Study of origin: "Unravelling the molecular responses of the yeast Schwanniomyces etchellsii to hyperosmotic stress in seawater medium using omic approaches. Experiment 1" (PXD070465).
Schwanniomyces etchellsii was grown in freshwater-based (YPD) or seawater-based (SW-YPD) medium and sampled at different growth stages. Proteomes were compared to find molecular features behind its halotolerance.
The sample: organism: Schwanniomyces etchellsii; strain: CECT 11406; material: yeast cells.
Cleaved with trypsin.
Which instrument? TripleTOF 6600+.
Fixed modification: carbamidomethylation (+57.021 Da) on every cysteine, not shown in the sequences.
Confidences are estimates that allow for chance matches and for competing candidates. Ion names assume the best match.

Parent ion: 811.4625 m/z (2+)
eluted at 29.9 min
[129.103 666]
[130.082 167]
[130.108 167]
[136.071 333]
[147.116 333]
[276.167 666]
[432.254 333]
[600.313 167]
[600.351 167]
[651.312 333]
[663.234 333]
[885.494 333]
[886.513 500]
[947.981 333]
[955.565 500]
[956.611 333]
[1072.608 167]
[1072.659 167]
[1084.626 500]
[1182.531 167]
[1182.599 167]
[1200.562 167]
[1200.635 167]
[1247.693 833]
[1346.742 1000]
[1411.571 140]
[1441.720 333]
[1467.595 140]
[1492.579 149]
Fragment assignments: 955.57 (y9) | 1084.63 (y10 +E) | 1346.74 (y12 +VY) | 276.17 (b2 +FK) | 1247.69 (b11) | 130.08 (y1-17) | 136.07 (Imm-Y)
Call: FKVYEPLTLVGLDK
P(correct): 0.90
Calculated monoisotopic mass: 1620.9127 Da
Error: -1.4 ppm
Share of listed intensity explained: 41%
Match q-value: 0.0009
Order taken from the database: F1-K2, V3-Y4, P6-G11, L12-K14